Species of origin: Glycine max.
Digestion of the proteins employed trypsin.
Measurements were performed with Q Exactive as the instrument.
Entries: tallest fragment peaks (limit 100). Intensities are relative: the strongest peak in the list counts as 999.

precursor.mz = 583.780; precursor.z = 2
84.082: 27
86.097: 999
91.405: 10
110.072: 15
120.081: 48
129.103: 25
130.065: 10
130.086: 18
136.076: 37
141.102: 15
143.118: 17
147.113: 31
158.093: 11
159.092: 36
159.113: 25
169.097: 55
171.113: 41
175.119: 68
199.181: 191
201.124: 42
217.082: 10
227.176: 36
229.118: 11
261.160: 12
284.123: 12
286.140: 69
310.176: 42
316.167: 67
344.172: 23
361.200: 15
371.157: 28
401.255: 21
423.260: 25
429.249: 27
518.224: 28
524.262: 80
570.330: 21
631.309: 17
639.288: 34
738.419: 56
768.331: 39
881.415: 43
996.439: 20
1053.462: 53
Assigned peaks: 175.119: y1; 361.200: y2; 524.262: y3; 639.288: y4; 768.331: y5; 881.415: y6; 996.439: y7; 1053.462: y8; 171.113: b2; 286.140: b3; 158.093: y1-NH3; 344.172: y2-NH3; 518.224: y8-H2O^2; 143.118: a2; 201.124: internal-DL-CO; 229.118: internal-DL; 86.097: imm. L/I; 136.076: imm. Y; 159.092: imm. W
Putative IDs:
- IGDLEDYWR - 99%
Molecular formula: C53H75N13O17; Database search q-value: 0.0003